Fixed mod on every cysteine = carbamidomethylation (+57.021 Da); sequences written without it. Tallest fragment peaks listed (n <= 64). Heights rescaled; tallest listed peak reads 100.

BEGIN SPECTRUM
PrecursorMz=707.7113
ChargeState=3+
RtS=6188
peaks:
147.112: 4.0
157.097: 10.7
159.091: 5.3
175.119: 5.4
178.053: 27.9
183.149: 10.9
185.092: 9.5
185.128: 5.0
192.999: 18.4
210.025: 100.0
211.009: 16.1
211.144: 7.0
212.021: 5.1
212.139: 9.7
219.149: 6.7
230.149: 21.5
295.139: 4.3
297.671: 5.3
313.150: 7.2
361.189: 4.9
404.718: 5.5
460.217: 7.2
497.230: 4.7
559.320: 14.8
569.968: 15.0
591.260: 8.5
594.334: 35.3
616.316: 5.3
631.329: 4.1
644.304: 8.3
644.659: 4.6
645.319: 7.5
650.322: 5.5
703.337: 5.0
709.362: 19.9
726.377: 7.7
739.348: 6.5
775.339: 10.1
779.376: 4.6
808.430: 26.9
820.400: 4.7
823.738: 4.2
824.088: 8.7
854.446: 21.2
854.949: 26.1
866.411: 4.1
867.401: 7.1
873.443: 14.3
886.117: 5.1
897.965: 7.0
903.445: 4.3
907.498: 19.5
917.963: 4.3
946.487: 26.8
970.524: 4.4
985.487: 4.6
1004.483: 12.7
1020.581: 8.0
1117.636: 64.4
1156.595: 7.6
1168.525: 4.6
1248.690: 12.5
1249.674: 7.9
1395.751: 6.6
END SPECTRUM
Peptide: TKPSPSQFMPLVVDYRQK (prob. 99%)
Mods: none
Formula: C96H153N25O27S
Monoisotopic mass: 2120.1088 Da
Matched intensity: 56%
Peak identities: y1 at 147.11, PS-CO internal at 157.10, PL-CO internal at 183.15, PS internal at 185.09, PL internal at 211.14, b2-H2O at 212.14, b2 at 230.15, PSQ-H2O internal at 295.14, y4²⁺ at 297.67, PSQ internal at 313.15, y6²⁺ at 404.72, PSQF internal at 460.22, y9²⁺ at 559.32, PSQFM internal at 591.26, y4 at 594.33, y16³⁺ at 631.33, PSPSQF internal at 644.30, y5 at 709.36, b7 at 726.38, y6 at 808.43, y14²⁺ at 854.45, y14²⁺ 13C at 854.95, b8 at 873.44, y15²⁺ at 897.97, y7 at 907.50, y16²⁺ at 946.49, b9 at 1004.48, y8 at 1020.58, y9 at 1117.64, y11 at 1395.75

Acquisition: The study covers Homo sapiens and Mus musculus. The digest was prepared with trypsin. Instrument of acquisition: Q Exactive.